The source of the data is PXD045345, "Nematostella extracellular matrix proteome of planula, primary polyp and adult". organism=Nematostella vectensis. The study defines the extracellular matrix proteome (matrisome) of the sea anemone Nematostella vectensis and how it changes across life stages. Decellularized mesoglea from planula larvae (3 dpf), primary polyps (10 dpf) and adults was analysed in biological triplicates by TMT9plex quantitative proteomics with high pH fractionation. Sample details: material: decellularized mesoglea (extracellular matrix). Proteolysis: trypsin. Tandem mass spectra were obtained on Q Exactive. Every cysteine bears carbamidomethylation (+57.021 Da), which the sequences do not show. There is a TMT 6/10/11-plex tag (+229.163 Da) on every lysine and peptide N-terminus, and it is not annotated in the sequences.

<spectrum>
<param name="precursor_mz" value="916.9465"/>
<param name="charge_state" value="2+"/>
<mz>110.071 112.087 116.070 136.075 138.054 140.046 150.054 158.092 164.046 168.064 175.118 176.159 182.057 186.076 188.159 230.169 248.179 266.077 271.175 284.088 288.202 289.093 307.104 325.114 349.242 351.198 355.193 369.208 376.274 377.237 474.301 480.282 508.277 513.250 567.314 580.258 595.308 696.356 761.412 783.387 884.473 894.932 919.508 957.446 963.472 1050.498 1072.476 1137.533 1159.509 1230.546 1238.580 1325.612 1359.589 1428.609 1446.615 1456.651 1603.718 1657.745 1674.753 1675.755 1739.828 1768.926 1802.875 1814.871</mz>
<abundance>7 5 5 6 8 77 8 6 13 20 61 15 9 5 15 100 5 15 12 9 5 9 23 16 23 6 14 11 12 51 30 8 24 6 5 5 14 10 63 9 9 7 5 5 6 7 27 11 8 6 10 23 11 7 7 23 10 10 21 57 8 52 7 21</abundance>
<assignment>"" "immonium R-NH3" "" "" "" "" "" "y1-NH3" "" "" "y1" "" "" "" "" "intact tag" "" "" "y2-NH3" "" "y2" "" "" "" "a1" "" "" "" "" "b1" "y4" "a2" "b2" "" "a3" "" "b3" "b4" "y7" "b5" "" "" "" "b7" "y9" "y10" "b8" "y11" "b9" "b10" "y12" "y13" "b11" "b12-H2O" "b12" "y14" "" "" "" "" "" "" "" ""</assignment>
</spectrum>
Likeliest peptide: FMSTSSSDSAESVIR (99%)
PTMs: only the fixed ones | Elemental formula: C73[13C]4H126N19[15N]O29S | Precursor mass error: -2.2 ppm | Share of listed intensity explained: 52% | Bond coverage: 14 of 14 | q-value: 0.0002 | From protein: Prefoldin subunit 3 (NEMVEDRAFT_v1g176056, A7T0Y5)